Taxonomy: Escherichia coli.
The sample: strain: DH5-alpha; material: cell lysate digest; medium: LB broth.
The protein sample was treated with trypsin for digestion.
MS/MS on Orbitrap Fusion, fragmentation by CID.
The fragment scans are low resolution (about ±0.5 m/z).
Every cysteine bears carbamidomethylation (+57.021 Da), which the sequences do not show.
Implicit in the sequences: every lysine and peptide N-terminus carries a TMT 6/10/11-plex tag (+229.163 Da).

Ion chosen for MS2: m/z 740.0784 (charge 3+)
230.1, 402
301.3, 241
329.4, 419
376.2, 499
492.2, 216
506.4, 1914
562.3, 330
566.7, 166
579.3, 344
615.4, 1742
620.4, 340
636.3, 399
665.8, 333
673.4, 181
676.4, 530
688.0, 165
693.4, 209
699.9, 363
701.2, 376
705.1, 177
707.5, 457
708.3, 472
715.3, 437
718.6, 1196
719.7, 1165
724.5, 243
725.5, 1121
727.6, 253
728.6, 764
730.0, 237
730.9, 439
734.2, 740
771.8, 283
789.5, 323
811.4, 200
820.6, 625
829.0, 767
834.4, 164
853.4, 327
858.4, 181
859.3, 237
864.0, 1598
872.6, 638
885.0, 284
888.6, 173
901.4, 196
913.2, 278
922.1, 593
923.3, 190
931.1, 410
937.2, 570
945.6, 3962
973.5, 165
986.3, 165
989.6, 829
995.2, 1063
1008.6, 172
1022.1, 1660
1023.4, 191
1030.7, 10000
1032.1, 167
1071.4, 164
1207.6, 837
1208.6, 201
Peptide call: VYSGVVNSGDTVLNSVK plus a sodium ion in place of a proton (+21.982 Da), site not determined
Est. probability: 0.90
Fragment matches: 376.2 is y1; 562.3 is y3; 676.4 is y4; 789.5 is y5; 989.6 is y7; 864.0 is y15(2+); 945.6 is y16(2+); 492.2 is b2; 579.3 is b3; 636.3 is b4; 615.4 is b10(2+); 665.8 is b11(2+); 715.3 is b12(2+); 829.0 is b14(2+); 872.6 is b15(2+); 922.1 is b16(2+); 301.3 is a1